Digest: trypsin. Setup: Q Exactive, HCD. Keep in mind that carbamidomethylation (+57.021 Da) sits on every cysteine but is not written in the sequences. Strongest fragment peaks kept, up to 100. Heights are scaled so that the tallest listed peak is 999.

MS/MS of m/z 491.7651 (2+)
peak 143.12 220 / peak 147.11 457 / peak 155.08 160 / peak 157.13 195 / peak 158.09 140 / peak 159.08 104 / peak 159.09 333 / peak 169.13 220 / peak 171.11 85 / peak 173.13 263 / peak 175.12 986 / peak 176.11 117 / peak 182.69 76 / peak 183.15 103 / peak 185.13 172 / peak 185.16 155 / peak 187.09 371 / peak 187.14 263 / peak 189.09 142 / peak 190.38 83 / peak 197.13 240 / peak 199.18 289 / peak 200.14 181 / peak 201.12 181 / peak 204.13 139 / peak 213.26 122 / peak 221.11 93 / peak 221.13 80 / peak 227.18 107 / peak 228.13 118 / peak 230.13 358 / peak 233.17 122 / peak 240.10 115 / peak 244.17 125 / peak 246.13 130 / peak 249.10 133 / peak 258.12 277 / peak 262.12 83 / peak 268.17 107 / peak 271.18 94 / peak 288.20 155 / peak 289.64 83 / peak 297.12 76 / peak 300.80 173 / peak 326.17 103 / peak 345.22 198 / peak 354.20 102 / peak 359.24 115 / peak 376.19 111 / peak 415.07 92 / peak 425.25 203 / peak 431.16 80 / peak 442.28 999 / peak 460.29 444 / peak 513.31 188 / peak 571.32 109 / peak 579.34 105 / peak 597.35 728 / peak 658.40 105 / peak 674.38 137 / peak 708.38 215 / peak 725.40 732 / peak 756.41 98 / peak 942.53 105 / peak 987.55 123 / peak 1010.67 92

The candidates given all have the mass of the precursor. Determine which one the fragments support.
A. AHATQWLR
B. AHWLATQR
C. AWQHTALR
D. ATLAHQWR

C, peptide AWQHTALR. Matched fragment ions of the b and y series: 2 for A, 1 for B, 7 for C and 1 for D.

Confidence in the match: almost certain
Fragment ions: [(442.28, "y4-H2O"), (175.12, "y1"), (725.40, "y6"), (597.35, "y5"), (460.29, "y4"), (230.13, "a2"), (159.09, "Imm-W"), (258.12, "b2"), (708.38, "y6-NH3"), (157.13, "internal-AL-CO"), (185.13, "internal-AL"), (288.20, "y2"), (158.09, "y1-NH3"), (359.24, "y3"), (579.34, "y5-H2O"), (354.20, "y6-H2O^2+"), (271.18, "y2-NH3")]